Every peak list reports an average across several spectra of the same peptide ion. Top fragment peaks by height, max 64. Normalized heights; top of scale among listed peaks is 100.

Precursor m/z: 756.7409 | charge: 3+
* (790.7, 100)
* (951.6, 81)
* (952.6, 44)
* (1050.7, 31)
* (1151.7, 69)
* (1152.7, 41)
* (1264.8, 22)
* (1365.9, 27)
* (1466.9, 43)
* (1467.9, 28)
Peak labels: 790.7 [y15^2], 951.6 [y9], 952.6 [y9+i], 1050.7 [y10], 1151.7 [y11], 1152.7 [y11+i], 1264.8 [y12], 1365.9 [y13], 1466.9 [y14], 1467.9 [y14+i]
Hits:
1) ATSESNVITTITVHELGTPGLK - 90%
Modifications: none; Formula: C98H166N26O35; Theoretical neutral mass: 2267.2009 Da; Cleavages seen: 7 of 21; Stretches of unproven order: A1-V7, H14-K22

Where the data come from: The sample comes from Zea mays. Spectra were acquired by HCD fragmentation. Fragments were measured at unit resolution, so match them within 0.5 m/z.